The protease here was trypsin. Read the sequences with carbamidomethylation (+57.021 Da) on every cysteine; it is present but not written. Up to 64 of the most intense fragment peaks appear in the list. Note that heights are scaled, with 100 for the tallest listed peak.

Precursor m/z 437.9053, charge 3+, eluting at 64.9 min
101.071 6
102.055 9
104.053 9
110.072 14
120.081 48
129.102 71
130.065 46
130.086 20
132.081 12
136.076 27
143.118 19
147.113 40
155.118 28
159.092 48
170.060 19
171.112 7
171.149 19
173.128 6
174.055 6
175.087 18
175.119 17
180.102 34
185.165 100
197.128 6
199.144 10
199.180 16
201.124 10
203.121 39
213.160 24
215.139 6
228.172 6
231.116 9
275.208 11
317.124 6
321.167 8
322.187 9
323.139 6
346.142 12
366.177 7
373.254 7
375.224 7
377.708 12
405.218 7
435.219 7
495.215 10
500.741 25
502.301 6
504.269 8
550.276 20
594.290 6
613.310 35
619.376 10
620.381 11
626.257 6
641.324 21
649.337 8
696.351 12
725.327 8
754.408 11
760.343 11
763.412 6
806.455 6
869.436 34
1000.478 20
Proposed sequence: LVVMDIHEVEK - 0.99
Theoretical neutral mass: 1310.6904 Da | Precursor error: +2.8 ppm | Precursor neutral mass: 1310.694 Da | Residues whose order the peaks leave open: L1-V2, V9-E10
What each peak is: 147.113 -> y1 +K, 375.224 -> y3 +VE, 504.269 -> y4 +E, 641.324 -> y5 +H, 321.167 -> y5(2+), 754.408 -> y6 +I, 377.708 -> y6(2+), 869.436 -> y7 +D, 435.219 -> y7(2+), 1000.478 -> y8 +M, 500.741 -> y8(2+), 550.276 -> y9(2+) +V, 213.160 -> b2 +LV, 129.102 -> y1-H2O, 130.086 -> y1-NH3, 185.165 -> a2, 346.142 -> internal VMD, 366.177 -> internal DIH, 102.055 -> E immonium, 104.053 -> M immonium, 110.072 -> H immonium